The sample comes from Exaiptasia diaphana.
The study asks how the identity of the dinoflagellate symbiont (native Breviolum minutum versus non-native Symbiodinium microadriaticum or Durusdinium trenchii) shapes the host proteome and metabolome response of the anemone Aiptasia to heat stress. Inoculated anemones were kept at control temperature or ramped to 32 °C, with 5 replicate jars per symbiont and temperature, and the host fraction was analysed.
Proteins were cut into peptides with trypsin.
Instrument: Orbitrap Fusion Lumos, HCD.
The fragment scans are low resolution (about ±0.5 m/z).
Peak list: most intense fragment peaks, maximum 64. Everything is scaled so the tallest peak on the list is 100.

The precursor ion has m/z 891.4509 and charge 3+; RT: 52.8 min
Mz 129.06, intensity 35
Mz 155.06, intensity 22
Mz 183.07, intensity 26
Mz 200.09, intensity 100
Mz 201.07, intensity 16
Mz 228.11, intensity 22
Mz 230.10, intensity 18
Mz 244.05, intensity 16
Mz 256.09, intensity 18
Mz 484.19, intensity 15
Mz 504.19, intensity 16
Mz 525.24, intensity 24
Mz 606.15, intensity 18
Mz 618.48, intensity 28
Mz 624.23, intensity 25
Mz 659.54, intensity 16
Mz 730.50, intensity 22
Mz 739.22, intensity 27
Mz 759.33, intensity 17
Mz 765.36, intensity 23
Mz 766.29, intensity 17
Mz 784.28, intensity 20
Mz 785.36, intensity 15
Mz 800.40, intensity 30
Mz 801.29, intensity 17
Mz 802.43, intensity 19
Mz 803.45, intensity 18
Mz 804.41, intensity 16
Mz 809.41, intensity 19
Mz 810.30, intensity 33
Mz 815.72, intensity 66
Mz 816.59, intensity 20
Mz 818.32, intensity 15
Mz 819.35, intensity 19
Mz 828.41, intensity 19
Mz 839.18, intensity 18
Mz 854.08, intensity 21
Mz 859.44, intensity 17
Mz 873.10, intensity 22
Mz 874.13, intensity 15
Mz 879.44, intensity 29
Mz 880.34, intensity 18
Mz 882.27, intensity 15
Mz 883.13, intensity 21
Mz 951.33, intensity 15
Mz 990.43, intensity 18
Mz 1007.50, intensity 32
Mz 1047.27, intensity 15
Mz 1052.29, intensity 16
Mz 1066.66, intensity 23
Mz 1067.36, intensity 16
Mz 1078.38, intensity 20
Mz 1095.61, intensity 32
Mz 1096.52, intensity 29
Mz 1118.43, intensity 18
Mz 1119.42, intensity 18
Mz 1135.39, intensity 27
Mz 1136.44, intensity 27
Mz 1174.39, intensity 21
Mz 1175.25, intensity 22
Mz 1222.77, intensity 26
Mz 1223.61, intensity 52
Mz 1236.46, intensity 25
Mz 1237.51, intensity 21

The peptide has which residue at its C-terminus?
Lysine (K)

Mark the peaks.
618.48: y_5; 765.36: y_6; 879.44: y_7; 1007.50: y_8; 1236.46: y_10; 739.22: y_12++; 854.08: y_14++; 1095.61: y_19++; 815.72: y_22+++; 228.11: b_2; 129.06: y_1-H2O; 990.43: y_8-NH3; 200.09: a_2; 504.19: y_4 or y_8++; 880.34: y_7 isotope; 1237.51: y_10 isotope

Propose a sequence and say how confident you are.
1. NLPGTGPDVDQTQLTQQNFNTQKK, 0.99

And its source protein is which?
Calcium-binding protein (A0A913XUA3), residues 281 to 304.

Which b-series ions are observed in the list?
b2.

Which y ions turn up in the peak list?
y5, y6, y7, y8, y10, y12, y14, y19 and y22.

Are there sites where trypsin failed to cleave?
Yes; the enzyme missed 1, after K23.